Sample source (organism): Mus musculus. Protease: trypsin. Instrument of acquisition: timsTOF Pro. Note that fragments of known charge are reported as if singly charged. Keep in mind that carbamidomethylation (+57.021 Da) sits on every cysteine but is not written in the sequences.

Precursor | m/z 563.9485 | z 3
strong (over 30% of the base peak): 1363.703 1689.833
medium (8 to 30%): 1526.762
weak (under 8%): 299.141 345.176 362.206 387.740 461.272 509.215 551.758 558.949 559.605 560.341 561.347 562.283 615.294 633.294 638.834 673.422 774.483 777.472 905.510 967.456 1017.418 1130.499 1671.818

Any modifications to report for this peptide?
No.

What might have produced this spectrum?
YYSAHYMTLVVQSK - almost certain, 99%

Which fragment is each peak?
a_2 = 299.141, y_3-NH3 = 345.176, y_3 = 362.206, y_7++ = 387.740, y_4 = 461.272, b_8++ = 509.215, y_5 = 560.341, b_10++ = 615.294, y_11++ = 638.834, y_6 = 673.422, y_7 = 774.483, y_8 = 905.510, b_8 = 1017.418, b_9 = 1130.499, y_12 = 1363.703, y_13 = 1526.762, prec = 1689.833

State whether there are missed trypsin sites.
Count: 0.